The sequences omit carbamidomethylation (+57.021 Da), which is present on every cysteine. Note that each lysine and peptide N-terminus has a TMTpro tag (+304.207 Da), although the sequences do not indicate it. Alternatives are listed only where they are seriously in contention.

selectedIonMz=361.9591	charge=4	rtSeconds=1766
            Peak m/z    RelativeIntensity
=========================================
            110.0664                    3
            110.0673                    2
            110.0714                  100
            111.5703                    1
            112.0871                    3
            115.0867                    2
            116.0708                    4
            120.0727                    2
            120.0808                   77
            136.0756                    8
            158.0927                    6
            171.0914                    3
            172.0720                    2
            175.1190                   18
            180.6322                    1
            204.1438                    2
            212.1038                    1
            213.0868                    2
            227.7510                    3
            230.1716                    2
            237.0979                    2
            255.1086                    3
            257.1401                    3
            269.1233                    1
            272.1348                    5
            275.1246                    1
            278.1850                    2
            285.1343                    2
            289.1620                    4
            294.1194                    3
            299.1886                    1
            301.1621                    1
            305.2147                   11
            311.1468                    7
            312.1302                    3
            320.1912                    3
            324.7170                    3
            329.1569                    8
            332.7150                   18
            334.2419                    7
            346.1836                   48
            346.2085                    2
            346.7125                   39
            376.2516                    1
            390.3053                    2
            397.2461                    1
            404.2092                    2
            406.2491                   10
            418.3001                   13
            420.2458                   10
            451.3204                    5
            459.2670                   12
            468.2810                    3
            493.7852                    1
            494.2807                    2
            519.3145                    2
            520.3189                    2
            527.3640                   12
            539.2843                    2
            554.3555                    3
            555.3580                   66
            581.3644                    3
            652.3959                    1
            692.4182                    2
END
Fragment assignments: 175.1190: y1 +R | 289.1620: y2 +N | 346.1836: y3 +G | 459.2670: y4 +I | 418.3001: b1 +L | 555.3580: b2 +H | 278.1850: b2²⁺ | 692.4182: b3 +H | 346.7125: b3²⁺ | 420.2458: b4²⁺ +F | 493.7852: b5²⁺ +F | 158.0927: y1-NH3 | 272.1348: y2-NH3 | 329.1569: y3-NH3 | 390.3053: a1 | 527.3640: a2 | 172.0720: internal-GN | 257.1401: internal-HF-CO | 275.1246: internal-HH | 285.1343: internal-HF | 110.0714: imm(H) | 112.0871: imm(R-NH3) | 120.0808: imm(F) | 305.2147: cleaved tag
Possible identities:
1. LHHFFIGNR (99%)
Modified residues: only the fixed ones; Theoretical neutral mass: 1443.8060 Da; Mass error: +0.9 ppm; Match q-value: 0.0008; Organism: Homo sapiens

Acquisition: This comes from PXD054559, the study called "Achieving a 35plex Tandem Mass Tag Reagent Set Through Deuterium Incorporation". Origin (species): Homo sapiens. Experimental condition: material: cells. Digested with trypsin. Which fragmentation method? HCD.